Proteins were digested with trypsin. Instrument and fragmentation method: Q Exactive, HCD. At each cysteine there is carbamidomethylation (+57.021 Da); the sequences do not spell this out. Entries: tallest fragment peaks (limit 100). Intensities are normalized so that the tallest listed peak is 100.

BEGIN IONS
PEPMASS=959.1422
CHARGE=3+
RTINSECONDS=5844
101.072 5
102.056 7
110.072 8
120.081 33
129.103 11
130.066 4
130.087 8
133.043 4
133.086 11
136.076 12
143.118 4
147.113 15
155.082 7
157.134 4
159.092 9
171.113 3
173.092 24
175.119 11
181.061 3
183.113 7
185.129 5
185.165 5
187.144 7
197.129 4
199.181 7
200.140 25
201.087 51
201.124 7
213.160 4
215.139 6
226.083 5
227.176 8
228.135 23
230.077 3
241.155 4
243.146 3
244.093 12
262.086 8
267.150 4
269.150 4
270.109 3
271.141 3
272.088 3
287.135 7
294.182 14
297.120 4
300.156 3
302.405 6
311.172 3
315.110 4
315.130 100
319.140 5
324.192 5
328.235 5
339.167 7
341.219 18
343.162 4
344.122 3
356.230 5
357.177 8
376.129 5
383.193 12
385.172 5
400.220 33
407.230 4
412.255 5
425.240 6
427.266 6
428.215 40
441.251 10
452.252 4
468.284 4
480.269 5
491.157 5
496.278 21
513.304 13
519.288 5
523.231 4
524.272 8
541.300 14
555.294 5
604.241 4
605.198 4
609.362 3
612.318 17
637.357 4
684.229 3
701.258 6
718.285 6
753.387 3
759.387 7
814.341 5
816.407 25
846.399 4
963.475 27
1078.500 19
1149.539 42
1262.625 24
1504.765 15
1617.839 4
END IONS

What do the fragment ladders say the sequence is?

The precursor ion at m/z 959.1422 carries charge 3+, so its neutral mass is 2874.405 Da.

Reading from the C-terminal end, the y series starts at water plus a proton (19.018):
y1 147.113: +128.095 = K
y2 294.182: +147.069 = F
y3 441.251: +147.069 = F
y4 555.294: +114.043 = N
y5 612.318: +57.024 = G
y6 759.387: +147.069 = F
y7 816.407: +57.020 = G
y8 963.475: +147.068 = F
y9 1078.500: +115.025 = D
y10 1149.539: +71.039 = A
y11 1262.625: +113.086 = L/I
y ion 1504.765: +242.140 = possibly E + L/I, or K + N (order not shown)
y ion 1617.839: +113.074 = L/I
Going from the last y ion to the whole peptide (MH+): 1257.57 = residues not identified by this step

For the b series, read from the N-terminus and start from a proton (1.007):
b2 201.087: +200.080 = possibly A + E (order not shown)
b3 315.130: +114.043 = N
b4 428.215: +113.085 = L/I
b5 541.300: +113.085 = L/I

Joining the ladders at b 541.300 and y 1617.839: 717.28 = residues not identified by this step

These singly charged ions give only part of the sequence: <200.080>NLL<717.28>L<242.140>LADFGFGNFFK. Mass does not tell L from I, so L stands for either.

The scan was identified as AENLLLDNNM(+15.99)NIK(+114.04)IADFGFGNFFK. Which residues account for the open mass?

200.080 Da is AE, whose residues add up to 200.080.
717.28 Da is LDNNM(+15.99)N, whose residues add up to 717.275.
242.140 Da is K(+114.04), whose residues add up to 242.138.
Its calculated mass is 2874.401 Da, and the precursor gives 2874.405.

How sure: 99%
Fragment annotation: 315.130 is b3 | 201.087 is b2 | 1149.539 is y10 | 428.215 is b4 | 120.081 is immonium F | 400.220 is a4 | 963.475 is y8 | 200.140 is internal NL-CO | 816.407 is y7 | 1262.625 is y11 | 173.092 is a2 | 228.135 is internal NL | 1078.500 is y9 | 341.219 is internal NLL | 612.318 is y5 | 147.113 is y1 | 1504.765 is y12 | 294.182 is y2 | 541.300 is b5 | 513.304 is a5 | 244.093 is internal EN | 129.103 is y1-H2O | 441.251 is y3 | 524.272 is b5-NH3 | 357.177 is internal ENL | 227.176 is internal LL | 130.087 is y1-NH3 | 262.086 is internal NM(+15.99) | 339.167 is internal ENL-H2O | 759.387 is y6 | 199.181 is internal LL-CO | 102.056 is immonium E | 287.135 is a3 | 427.266 is internal K(+114.04)IA | 555.294 is y4 | 185.129 is internal IA | 319.140 is internal FGN | 226.083 is internal EN-H2O | 356.230 is internal IK(+114.04) | 376.129 is internal NNM(+15.99) | 491.157 is internal DNNM(+15.99) | 328.235 is internal IK(+114.04)-CO | 637.357 is b6-NH3 | 157.134 is internal IA-CO | 297.120 is b3-H2O | 1617.839 is y13 | 343.162 is internal LDN | 230.077 is internal DN | 344.122 is internal DNN | 300.156 is internal IAD